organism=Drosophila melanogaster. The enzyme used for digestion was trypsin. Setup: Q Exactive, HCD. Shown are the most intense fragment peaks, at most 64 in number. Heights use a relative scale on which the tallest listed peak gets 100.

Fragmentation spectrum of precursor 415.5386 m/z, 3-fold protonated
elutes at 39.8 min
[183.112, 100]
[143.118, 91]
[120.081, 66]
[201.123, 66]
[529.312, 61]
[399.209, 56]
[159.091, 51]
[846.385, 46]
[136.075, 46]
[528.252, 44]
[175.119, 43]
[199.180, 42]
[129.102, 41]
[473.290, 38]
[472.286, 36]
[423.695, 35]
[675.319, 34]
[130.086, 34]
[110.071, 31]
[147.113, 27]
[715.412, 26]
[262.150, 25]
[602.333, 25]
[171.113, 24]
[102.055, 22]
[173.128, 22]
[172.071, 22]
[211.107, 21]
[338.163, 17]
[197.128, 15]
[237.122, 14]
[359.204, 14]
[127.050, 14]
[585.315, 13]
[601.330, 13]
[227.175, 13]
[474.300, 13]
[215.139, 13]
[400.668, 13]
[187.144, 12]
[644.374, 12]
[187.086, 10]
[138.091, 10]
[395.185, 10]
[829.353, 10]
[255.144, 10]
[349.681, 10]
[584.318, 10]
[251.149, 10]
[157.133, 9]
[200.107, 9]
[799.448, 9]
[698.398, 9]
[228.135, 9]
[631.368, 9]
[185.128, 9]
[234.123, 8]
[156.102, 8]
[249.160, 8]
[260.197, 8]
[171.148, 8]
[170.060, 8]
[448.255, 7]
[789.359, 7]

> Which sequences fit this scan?
EVGLGNFEHSR, 99%

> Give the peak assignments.
175.119 y1, 262.150 y2, 399.209 y3, 200.107 y3++, 528.252 y4, 675.319 y5, 338.163 y5++, 789.359 y6, 395.185 y6++, 423.695 y7++, 829.353 y7-NH3, 211.107 b2-H2O, 102.055 a1, 201.123 a2, 228.135 GLG internal, 110.071 imm H, 120.081 imm F

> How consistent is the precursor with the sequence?
Using the theoretical m/z of 415.5388, one obtains an error of -0.5 ppm.